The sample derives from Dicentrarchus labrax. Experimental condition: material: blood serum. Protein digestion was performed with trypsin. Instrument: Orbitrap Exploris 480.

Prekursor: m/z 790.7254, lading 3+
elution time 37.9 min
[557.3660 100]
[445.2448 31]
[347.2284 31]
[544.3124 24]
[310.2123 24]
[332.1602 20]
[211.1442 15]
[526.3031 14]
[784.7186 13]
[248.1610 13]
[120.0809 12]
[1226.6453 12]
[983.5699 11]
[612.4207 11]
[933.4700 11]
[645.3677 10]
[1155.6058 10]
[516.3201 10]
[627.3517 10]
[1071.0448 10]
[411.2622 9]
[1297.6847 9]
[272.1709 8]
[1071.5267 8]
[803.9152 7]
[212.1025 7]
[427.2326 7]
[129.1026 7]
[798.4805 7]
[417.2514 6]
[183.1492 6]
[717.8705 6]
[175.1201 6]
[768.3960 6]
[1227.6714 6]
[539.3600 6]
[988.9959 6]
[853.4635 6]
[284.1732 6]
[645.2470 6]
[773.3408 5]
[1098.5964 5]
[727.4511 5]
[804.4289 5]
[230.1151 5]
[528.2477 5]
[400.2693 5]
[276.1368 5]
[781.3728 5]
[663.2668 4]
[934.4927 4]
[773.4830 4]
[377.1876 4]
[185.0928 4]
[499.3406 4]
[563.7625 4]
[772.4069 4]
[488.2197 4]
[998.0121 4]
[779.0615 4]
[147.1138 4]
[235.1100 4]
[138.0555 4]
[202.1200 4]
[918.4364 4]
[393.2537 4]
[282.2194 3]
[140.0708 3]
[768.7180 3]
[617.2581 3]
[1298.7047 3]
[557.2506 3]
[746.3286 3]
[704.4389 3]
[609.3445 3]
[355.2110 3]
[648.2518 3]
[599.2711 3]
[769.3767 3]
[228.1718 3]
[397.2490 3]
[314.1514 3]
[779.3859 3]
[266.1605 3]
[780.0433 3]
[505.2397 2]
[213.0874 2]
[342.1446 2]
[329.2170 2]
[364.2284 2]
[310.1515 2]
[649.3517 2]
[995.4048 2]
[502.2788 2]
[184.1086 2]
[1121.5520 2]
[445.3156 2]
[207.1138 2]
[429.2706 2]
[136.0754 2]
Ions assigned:
immonium F 120.08
y1 175.12
a2 202.12
b2-H2O 212.10
b2-NH3 213.09
b2 230.12
y2 272.17
internal ATH 310.15
y6(2+) 364.23
b3 377.19
y3 400.27
b4-NH3 488.22
y4 499.34
b4 505.24
b9-H2O(2+) 528.25
b10-H2O(2+) 563.76
b11-H2O(2+) 599.27
y5 612.42
b5-NH3 648.25
y13(2+) 649.35
y14(2+) 717.87
y6 727.45
b6-H2O 746.33
y15(2+) 768.40
precursor-H2O(3+) 784.72
y7 798.48
y16(2+) 803.92
y17(2+) 853.46
y18(2+) 933.47
y9 983.57
y19-NH3(2+) 989.00
y20(2+) 1071.04
y10 1098.60
y21(2+) 1121.55
y11 1155.61
y12 1226.65
y13 1297.68
Peptide call: QTFQC[Carbamidomethyl]VATHAAGN[Deamidated]GQADIVKPR
Confidence: 0.98
Mods: carbamidomethylation on C5 and deamidation on N13; Monoisotopic mass: 2369.1546 Da; Share of listed intensity explained: 31%